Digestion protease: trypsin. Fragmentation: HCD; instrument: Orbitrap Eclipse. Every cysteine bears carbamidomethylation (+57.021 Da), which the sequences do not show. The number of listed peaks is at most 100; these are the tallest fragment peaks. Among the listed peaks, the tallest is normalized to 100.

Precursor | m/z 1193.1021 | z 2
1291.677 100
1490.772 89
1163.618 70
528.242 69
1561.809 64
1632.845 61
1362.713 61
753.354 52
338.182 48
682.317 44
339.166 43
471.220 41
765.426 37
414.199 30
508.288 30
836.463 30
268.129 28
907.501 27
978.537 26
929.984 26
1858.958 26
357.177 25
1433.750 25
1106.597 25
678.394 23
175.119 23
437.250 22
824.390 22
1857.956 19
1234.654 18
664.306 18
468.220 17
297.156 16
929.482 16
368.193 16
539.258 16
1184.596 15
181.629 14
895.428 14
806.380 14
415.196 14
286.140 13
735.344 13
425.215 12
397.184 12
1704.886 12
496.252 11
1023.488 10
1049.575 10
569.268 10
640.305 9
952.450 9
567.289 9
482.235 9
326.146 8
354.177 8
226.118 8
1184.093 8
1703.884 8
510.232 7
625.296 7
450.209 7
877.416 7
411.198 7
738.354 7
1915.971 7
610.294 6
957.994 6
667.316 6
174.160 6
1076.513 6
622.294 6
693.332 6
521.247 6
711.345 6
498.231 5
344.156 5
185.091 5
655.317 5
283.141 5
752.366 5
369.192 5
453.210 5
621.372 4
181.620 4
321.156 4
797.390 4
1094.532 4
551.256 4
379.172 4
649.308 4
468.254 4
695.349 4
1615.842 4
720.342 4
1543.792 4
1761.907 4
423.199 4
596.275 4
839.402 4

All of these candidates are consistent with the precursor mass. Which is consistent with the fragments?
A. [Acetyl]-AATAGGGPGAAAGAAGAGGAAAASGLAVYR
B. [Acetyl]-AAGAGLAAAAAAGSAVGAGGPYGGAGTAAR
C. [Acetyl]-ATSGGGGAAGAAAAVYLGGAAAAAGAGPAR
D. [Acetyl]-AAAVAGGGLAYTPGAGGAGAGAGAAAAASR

A fits best. Matched b and y ions per candidate: 38 for A, 2 for B, 1 for C and 2 for D.

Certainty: very strong
Assigned peaks: 175.12 = y1 | 338.18 = y2 | 437.25 = y3 | 508.29 = y4 | 621.37 = y5 | 678.39 = y6 | 765.43 = y7 | 836.46 = y8 | 907.50 = y9 | 978.54 = y10 | 1049.58 = y11 | 1106.60 = y12 | 1163.62 = y13 | 1234.65 = y14 | 1291.68 = y15 | 1362.71 = y16 | 1433.75 = y17 | 1490.77 = y18 | 1561.81 = y19 | 1632.85 = y20 | 1703.88 = y21 | 1857.96 = y23 | 929.48 = y23^2 | 957.99 = y24^2 | 185.09 = b2 | 286.14 = b3 | 357.18 = b4 | 414.20 = b5 | 471.22 = b6 | 528.24 = b7 | 625.30 = b8 | 682.32 = b9 | 753.35 = b10 | 824.39 = b11 | 895.43 = b12 | 952.45 = b13 | 1023.49 = b14 | 1094.53 = b15 | 321.16 = y2-NH3 | 1543.79 = y19-H2O | 268.13 = b3-H2O | 339.17 = b4-H2O | 453.21 = b6-H2O | 510.23 = b7-H2O | 664.31 = b9-H2O | 735.34 = b10-H2O | 806.38 = b11-H2O | 877.42 = b12-H2O | 1076.51 = b15-H2O | 1184.09 = prec-H2O^2 | 1184.60 = prec-NH3^2 | 226.12 = int PGA | 283.14 = int GPGA | 297.16 = int PGAA | 368.19 = int PGAAA | 425.22 = int PGAAAG | 929.98 = y23^2+i | 1704.89 = y21+i | 1858.96 = y23+i